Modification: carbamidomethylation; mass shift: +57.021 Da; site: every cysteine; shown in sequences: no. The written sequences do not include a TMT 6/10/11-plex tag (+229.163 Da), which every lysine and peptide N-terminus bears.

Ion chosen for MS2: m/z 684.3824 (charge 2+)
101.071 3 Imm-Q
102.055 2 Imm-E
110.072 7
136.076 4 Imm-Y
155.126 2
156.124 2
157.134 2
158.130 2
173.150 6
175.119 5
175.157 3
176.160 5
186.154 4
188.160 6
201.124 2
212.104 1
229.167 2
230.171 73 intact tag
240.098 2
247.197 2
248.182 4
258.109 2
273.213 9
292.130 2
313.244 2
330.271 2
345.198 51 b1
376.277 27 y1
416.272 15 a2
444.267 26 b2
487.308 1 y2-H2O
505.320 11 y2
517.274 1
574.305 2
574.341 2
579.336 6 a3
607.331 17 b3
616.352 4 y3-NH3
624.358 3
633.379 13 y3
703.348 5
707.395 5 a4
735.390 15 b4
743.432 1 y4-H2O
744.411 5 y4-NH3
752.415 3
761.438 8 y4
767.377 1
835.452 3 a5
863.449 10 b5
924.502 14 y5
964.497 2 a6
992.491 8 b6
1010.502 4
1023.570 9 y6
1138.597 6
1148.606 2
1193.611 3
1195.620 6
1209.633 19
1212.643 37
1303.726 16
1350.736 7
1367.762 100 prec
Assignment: DVYQQEK [near certain]
Modified residues: only the fixed ones | Mass error: +0.3 ppm | Protein match: Calcium-transporting ATPase type 2C member 1 (ATP2C1, P98194) | Position in protein: 508-514 | Protein's organism: Homo sapiens | Residues whose order the peaks leave open: none

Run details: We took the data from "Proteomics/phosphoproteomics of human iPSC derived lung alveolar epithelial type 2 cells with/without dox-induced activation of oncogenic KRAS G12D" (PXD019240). The sample was prepared from Homo sapiens. The sample: strain: iPSC line with NKX2-1 GFP and SFTPC tdTomato reporters; material: iPSC-derived alveolar epithelial type 2 cells; genotype: doxycycline-inducible KRAS G12D in AAVS1; extract: whole proteome; tmt mix: doxycycline vs vehicle. Cleaved with trypsin. Acquisition instrument: Q Exactive HF-X. The peak lists were processed by MaxQuant, which moves fragments of known charge to their 1+ m/z.